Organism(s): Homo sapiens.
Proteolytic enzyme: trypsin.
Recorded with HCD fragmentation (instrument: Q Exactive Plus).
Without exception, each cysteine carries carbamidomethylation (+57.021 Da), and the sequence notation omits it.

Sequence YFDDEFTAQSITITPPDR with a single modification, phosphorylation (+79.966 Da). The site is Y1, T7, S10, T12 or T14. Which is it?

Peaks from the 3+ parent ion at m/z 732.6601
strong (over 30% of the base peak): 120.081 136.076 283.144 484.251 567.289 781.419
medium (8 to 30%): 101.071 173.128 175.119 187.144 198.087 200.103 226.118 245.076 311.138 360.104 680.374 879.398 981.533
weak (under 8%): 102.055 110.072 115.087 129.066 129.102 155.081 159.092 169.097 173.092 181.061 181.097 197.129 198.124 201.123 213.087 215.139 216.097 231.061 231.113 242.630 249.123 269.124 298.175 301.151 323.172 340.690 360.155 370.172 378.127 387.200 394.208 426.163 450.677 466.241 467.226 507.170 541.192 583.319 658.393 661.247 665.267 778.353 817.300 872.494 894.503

The residue carrying it is T14: YFDDEFTAQSITIT[Phospho]PPDR. A modification at T14 accounts for y5 at 665.267 and y6 at 778.353, whereas one at T12 does not. The ions y5 at 665.267, y6 at 778.353 and y7 at 879.398 fit T14 and not S10. Fits T14, not T7: y5 at 665.267, y6 at 778.353 and y7 at 879.398.

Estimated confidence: near certain
Marked peaks:
ion	m/z
y4	484.251
imm(Y)	136.076
imm(F)	120.081
y7-H3PO4	781.419
a2	283.144
y5-H3PO4	567.289
y1	175.119
y6-H3PO4	680.374
y7	879.398
internal IT-CO	187.144
y9-H3PO4	981.533
imm(Q)	101.071
b2	311.138
internal SI-CO	173.128
internal QS-H2O	198.087
internal DDE	360.104
internal AQ	200.103
internal DE	245.076
y4-H2O	466.241
internal PD	213.087
imm(E)	102.055
y3	387.200
y8-H3PO4	894.503
internal FDDE	507.170
y4 2+	242.630
internal DD	231.061
internal IT	215.139
internal TA	173.092
internal FDD	378.127
b3	426.163
internal TA-H2O	155.081
internal IT-H2O	197.129
y6	778.353
internal SI	201.123
b4	541.192
y4-NH3	467.226
y3-NH3	370.172
b6	817.300
internal TAQ	301.151
y6-H3PO4 2+	340.690
internal FT	249.123
internal QS	216.097
y5	665.267
internal FT-H2O	231.113